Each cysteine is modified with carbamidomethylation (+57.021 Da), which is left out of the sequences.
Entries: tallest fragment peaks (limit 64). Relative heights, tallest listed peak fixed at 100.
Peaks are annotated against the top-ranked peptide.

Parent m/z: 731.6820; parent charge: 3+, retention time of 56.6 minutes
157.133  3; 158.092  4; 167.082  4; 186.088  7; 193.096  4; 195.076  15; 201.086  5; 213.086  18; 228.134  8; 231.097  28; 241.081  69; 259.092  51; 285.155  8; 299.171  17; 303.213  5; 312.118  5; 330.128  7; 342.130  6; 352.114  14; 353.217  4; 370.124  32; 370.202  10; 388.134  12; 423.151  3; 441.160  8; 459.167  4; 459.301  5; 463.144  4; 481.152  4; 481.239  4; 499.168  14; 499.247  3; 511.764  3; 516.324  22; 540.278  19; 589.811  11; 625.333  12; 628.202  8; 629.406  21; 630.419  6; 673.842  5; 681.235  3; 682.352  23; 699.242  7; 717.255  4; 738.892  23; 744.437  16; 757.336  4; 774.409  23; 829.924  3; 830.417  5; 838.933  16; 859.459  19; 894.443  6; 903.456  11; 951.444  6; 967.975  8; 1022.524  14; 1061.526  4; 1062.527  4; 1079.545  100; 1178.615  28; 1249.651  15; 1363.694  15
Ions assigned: 303.21: y2+; 459.30: y4+; 516.32: y5+; 629.41: y6+; 744.44: y7+; 859.46: y8+; 1022.52: y9+; 511.76: y9++; 1079.55: y10+; 540.28: y10++; 1178.62: y11+; 589.81: y11++; 1249.65: y12+; 625.33: y12++; 1363.69: y13+; 682.35: y13++; 738.89: y14++; 774.41: y15++; 838.93: y16++; 903.46: y17++; 967.98: y18++; 259.09: b2+; 388.13: b3+; 717.26: b6+; 1061.53: y10-H2O+; 1062.53: y10-NH3+; 673.84: y13-NH3++; 829.92: y16-H2O++; 830.42: y16-NH3++; 894.44: y17-H2O++; 241.08: b2-H2O+; 370.12: b3-H2O+; 499.17: b4-H2O+; 628.20: b5-H2O+; 699.24: b6-H2O+; 231.10: a2+; 158.09: internal NA-CO; 186.09: internal NA; 201.09: internal EA; 228.13: internal LN; 285.16: internal NAV; 299.17: internal ALN; 312.12: internal EEA-H2O; 330.13: internal EEA
Likeliest peptide: EEEEEALNAVGYDDIGGVRK 0.99
PTMs: none; Monoisotopic mass: 2192.0233 Da; Matched intensity: 85%; Bonds covered: 16 of 19; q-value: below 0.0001; From protein: vesicle-fusing ATPase (A0A7M7G6V3); Residues: 190-209; Protein's organism: Nasonia vitripennis; Precursor neutral mass: 2192.024 Da

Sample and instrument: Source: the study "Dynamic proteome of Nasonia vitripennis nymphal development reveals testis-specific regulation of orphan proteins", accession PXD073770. Sample organism: Nasonia vitripennis. Tissues crushed in liquid nitrogen, lysed in PBS with 0.1% SDS and protease inhibitors; 15 µg short-run SDS-PAGE, single band in-gel reduced, alkylated, trypsin-digested; label-free nanoLC-MS/MS on Q Exactive HF. Peptides were generated by digestion with trypsin. Measurements were performed with Q Exactive HF as the instrument.